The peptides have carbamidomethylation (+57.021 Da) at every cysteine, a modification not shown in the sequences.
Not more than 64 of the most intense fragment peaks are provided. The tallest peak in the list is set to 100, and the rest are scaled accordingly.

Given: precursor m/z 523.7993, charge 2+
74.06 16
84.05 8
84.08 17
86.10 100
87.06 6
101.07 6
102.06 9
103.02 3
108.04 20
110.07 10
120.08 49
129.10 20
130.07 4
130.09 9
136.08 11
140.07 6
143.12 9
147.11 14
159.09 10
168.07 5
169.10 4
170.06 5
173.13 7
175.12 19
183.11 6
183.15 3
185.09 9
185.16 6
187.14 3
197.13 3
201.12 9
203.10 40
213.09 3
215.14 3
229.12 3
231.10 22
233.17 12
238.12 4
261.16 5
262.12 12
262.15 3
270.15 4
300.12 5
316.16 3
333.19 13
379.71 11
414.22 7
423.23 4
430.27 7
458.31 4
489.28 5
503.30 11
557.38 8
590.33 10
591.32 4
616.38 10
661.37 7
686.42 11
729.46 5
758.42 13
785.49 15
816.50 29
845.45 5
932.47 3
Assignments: 147.11 (y1), 333.19 (y2), 503.30 (y4), 616.38 (y5), 729.46 (y6), 816.50 (y7), 231.10 (b2), 129.10 (y1-H2O), 130.09 (y1-NH3), 316.16 (y2-NH3), 213.09 (b2-H2O), 300.12 (b3-H2O), 74.06 (a1), 203.10 (a2), 173.13 (int(SL-CO)), 183.11 (int(SL-H2O)), 201.12 (int(SL)), 84.05 (imm. E-H2O), 84.08 (imm. K-NH3), 86.10 (imm. L/I), 102.06 (imm. E), 159.09 (imm. W)
Rank 1: TESLLGLWK (confidence 99%)
Mods: none | Molecular formula: C49H79N11O14 | Theoretical neutral mass: 1045.5808 Da | Intensity explained: 52% | Bond coverage: 6 of 8 | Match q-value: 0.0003 | From protein: Mitochondrial glycine transporter (SLC25A38, Q96DW6) | Position in protein: 80-88 | Species: Homo sapiens | Precursor neutral mass: 1045.584 Da | Stretches of unproven order: T1-E2, G6-L7

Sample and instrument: The sample derives from Homo sapiens. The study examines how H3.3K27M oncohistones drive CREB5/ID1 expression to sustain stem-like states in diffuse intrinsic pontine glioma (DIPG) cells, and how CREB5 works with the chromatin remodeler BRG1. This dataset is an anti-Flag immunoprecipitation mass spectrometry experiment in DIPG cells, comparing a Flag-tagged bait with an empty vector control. Digestion of the proteins employed trypsin. Acquisition details: instrument Q Exactive HF, fragmentation HCD.